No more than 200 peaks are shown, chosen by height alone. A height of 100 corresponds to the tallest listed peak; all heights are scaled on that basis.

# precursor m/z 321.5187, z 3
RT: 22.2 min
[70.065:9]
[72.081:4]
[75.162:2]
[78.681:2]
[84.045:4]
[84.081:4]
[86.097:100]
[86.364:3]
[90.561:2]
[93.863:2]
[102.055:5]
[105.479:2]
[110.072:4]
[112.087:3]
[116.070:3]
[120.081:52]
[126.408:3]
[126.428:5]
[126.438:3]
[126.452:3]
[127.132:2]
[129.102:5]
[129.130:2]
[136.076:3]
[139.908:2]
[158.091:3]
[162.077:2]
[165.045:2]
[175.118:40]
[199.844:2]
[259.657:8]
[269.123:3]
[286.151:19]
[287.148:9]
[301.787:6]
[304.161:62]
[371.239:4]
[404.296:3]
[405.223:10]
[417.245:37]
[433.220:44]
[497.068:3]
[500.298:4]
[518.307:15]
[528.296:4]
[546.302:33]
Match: FRELLER
Confidence in the match: 0.90
Not ruled out: none
PTMs: none | Calculated monoisotopic mass: 961.5345 Da | Bonds covered: 4 of 6 | From protein: Vps41 beta-propeller domain-containing protein (SMACR_07507, A0A8S8ZB61) | Location: 837-843 | Species: Sordaria macrospora
Fragment annotation:
  84.045 Imm-E-18
  86.097 Imm-L/I
  102.055 Imm-E
  112.087 Imm-R-17
  120.081 Imm-F
  158.091 y1-17
  175.118 y1
  286.151 y2-18
  287.148 b2-17
  304.161 y2
  405.223 a3
  417.245 y3
  433.220 b3
  518.307 a4
  528.296 b4-18
  546.302 b4

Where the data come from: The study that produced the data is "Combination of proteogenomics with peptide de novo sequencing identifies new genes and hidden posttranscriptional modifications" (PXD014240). This one is from Sordaria macrospora. Recorded for this sample: strain: R19027 (wild type); genotype: wild type; genome: PRJNA391581; material: mycelium; time: 7 days; medium: BMM liquid medium; method: trypsin digestion, pH 8. Peptides were produced with trypsin as the protease.